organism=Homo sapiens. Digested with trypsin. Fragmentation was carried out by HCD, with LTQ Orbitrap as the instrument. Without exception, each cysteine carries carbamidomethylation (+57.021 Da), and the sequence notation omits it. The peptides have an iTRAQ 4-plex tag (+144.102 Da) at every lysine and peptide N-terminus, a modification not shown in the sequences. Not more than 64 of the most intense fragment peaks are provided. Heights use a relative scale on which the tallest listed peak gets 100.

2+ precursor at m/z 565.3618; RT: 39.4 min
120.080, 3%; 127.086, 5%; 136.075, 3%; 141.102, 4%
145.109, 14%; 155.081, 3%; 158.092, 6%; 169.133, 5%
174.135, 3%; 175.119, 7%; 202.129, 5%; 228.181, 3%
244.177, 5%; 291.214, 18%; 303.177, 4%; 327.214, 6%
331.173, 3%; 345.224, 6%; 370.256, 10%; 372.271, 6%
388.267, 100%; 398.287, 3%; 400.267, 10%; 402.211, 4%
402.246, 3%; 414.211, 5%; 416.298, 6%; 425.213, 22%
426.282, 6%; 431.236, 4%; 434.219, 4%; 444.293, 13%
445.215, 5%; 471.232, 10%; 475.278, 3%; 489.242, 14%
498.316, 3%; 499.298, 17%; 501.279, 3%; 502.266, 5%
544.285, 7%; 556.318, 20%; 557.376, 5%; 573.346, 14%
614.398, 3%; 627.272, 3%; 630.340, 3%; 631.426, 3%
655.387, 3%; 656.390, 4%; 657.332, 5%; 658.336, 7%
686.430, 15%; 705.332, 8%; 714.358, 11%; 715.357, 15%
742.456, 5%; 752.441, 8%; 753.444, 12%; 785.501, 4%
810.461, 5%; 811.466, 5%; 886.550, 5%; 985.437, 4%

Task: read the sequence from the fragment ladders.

Precursor m/z 565.3618 at 2+ works out to 1128.709 Da neutral mass.

y ladder (C-terminus first), start = water + proton (19.018):
y1 291.214: +272.196 = K(+144.10)
y2 388.267: +97.053 = P
y4 573.346: +185.079 = perhaps A + N, or G + Q (order unknown)
y5 686.430: +113.084 = L/I
y6 785.501: +99.071 = V
y7 886.550: +101.049 = T
Last y ion to whole peptide (MH+): 243.17 = V with the terminal +144.10

Beginning at a proton (1.007), read the b ions from the N-terminus:
b1 244.177: +243.170 = V with the terminal +144.10
b2 345.224: +101.047 = T
b3 444.293: +99.069 = V
b4 557.376: +113.083 = L/I
b5 614.398: +57.022 = G
b6 742.456: +128.058 = Q
Whole peptide (MH+, less water) minus the last b ion: 369.25 = perhaps K(+144.10) + P (order unknown)

The assignment is VTVLGQPK, and calculation gives its mass as 1128.711 Da. Caveat: nothing in these steps tells L from I.

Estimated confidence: almost certain, 99%
Peak labels: 388.267 [y_2+], 556.318 [y_4-NH3+], 291.214 [y_1+], 499.298 [y_3-NH3+], 686.430 [y_5+], 145.109 [intact tag], 573.346 [y_4+], 444.293 [b_3+], 370.256 [y_2-H2O+], 416.298 [a_3+], 327.214 [b_2-H2O+], 426.282 [b_3-H2O+], 345.224 [b_2+], 244.177 [b_1+], 886.550 [y_7+], 742.456 [b_6+], 557.376 [b_4+], 785.501 [y_6+], 498.316 [y_3-H2O+], 614.398 [b_5+]